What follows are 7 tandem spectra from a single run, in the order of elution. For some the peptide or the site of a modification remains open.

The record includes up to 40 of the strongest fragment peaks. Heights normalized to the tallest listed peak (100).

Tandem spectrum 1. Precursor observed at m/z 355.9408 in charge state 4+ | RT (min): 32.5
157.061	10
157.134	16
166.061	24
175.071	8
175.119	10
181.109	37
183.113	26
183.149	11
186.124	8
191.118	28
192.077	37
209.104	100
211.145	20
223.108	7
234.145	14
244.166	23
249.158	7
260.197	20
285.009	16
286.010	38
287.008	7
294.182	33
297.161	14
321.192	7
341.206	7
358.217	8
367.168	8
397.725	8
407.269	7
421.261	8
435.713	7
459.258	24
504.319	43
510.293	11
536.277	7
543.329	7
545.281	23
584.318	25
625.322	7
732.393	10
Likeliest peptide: LAFGDGKDK[+57.0215]TSPK 30%
Matched peaks: 157.134: a2 | 244.166: y2 | 459.258: y8²⁺ | 536.277: y10-H2O²⁺ | 545.281: y10²⁺ | 732.393: y6

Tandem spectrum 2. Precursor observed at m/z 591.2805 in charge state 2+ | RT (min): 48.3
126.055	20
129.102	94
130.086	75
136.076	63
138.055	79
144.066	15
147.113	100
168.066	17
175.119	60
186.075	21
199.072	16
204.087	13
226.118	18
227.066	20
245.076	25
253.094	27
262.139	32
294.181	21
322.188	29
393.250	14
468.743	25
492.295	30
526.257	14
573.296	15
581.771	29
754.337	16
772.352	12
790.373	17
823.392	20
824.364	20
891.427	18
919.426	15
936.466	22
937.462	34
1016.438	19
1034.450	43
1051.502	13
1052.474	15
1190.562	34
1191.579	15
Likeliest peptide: EDLEREFDK as its M+1 isotope 99%
Calculated mass: 1179.5408 Da; Order taken from the database: E4-E6
Matched peaks: 129.102: y1-H2O | 130.086: y1-NH3 | 147.113: y1 | 227.066: b2-H2O | 245.076: b2 | 262.139: y2 | 468.743: y7²⁺ | 526.257: y8²⁺ | 581.771: precursor-H2O²⁺ | 754.337: b6-H2O | 772.352: b6 | 823.392: y6 | 919.426: b7 | 936.466: y7 | 937.462: y7 M+1 | 1016.438: b8-H2O | 1034.450: b8 | 1051.502: y8

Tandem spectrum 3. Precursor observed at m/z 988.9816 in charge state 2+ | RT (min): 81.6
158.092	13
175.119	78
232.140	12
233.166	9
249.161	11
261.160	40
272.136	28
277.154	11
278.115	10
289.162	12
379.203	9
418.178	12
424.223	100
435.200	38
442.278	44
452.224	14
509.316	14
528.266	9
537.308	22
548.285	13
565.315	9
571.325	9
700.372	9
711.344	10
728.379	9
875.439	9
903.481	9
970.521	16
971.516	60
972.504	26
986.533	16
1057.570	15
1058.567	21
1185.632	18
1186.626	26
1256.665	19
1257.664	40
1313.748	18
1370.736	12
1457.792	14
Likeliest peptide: AAC[+57.0215]DTSLAQATSNLEPIGR as its M+2 isotope 70%; else AAC[+57.0215]DTSLAQ[+0.9840]ATSNLEPIGR as its M+1 isotope 20%
The 1 Da shift has two readings: isotope or deamidation.
Matched peaks (best match): 158.092: y1-NH3 | 175.119: y1 | 232.140: y2 | 442.278: y4 | 571.325: y5 | 986.533: y9 | 1057.570: y10 | 1058.567: y10 M+1 | 1185.632: y11 | 1186.626: y11 M+1 | 1256.665: y12 | 1257.664: y12 M+1

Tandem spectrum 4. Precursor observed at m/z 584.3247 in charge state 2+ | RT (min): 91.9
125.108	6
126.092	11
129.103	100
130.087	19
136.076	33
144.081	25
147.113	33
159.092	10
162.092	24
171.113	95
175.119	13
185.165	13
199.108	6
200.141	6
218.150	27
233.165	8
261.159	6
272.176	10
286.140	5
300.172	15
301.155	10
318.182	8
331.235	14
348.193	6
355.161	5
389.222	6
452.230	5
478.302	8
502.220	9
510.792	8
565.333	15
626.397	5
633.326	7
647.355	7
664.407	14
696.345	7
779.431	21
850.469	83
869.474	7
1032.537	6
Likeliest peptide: [+42.0106]-FKADVSFLAK 55%; else FK[+42.0106]ADVSFLAK 30%
The peaks do not settle the modification site.
Matched peaks (best match): 129.103: y1-H2O | 130.087: y1-NH3 | 147.113: y1 | 162.092: a1 | 200.141: y2-H2O | 218.150: y2 | 233.165: internal FL-CO | 261.159: internal FL | 286.140: internal ADV | 300.172: b2-H2O | 301.155: b2-NH3 | 318.182: b2 | 331.235: y3 | 348.193: internal SFL | 389.222: b3 | 478.302: y4 | 565.333: y5 | 664.407: y6 | 779.431: y7 | 850.469: y8

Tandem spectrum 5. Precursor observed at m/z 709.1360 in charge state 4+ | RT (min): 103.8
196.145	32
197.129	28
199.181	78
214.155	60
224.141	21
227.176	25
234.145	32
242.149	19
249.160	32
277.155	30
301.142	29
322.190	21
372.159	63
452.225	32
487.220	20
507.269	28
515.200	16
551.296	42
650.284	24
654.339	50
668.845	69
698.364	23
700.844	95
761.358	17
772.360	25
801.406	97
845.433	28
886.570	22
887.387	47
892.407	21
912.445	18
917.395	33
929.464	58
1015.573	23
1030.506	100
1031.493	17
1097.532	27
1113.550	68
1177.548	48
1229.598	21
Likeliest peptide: none found

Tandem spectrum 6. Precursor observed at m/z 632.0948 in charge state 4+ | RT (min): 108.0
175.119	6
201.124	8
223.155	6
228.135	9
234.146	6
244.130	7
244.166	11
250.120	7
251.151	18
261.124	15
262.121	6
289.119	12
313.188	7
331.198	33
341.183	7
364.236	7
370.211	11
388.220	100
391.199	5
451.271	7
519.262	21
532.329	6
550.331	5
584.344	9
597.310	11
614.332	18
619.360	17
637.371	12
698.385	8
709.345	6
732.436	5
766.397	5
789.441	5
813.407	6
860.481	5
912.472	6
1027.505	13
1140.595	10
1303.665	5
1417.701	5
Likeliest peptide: HLISVSLSGVINYLDVDNPDKPK as its M+2 isotope 99%
Calculated mass: 2522.3381 Da; Order taken from the database: H1-L2, L7-I11, P19-K21, P22-K23
Matched peaks: 223.155: a2 | 244.130: internal SGV | 244.166: y2 | 251.151: b2 | 341.183: y6-NH3²⁺ | 364.236: b3 | 391.199: internal INY | 451.271: b4 | 532.329: b5-H2O | 550.331: b5 | 584.344: y5 | 619.360: b6-H2O | 637.371: b6 | 698.385: y6 | 709.345: y12²⁺ | 732.436: b7-H2O | 813.407: y7 | 912.472: y8 | 1027.505: y9 | 1140.595: y10 | 1303.665: y11 | 1417.701: y12

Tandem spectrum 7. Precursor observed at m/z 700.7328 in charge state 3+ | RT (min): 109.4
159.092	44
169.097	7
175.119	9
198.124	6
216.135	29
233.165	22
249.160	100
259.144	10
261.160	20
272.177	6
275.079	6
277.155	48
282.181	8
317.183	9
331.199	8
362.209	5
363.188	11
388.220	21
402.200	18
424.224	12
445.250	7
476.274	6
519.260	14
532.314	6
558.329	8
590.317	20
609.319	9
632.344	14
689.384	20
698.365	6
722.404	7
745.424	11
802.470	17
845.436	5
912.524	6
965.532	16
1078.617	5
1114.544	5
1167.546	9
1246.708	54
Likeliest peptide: YLFLTSKPALYLVNLSEK as its M+1 isotope 99%
Calculated mass: 2098.1714 Da; Order taken from the database: Y1-L2, L4-K7, P8-A9, E17-K18
Matched peaks: 169.097: internal PA | 198.124: internal SK-H2O | 216.135: internal SK | 233.165: internal LF-CO | 249.160: a2 | 259.144: b2-H2O | 261.160: internal LF | 277.155: b2 | 282.181: internal PAL | 317.183: internal TSK | 362.209: internal FLT | 363.188: y3 | 424.224: b3 | 476.274: y4 | 558.329: internal PALYL | 590.317: y5 | 689.384: y6 | 802.470: y7 | 912.524: b16²⁺ | 965.532: y8 | 1078.617: y9 | 1246.708: y11

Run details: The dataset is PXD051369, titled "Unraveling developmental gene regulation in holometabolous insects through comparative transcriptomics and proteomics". Species of origin: Bombyx mori. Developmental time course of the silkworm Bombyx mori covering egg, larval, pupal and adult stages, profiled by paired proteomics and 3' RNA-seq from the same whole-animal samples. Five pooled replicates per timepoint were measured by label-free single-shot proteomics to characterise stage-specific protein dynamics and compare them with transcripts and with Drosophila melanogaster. Sample details: material: whole animal; time: egg, freshly laid (white); stage: egg. enzyme=trypsin. Fragmentation: HCD; instrument: Orbitrap Exploris 480.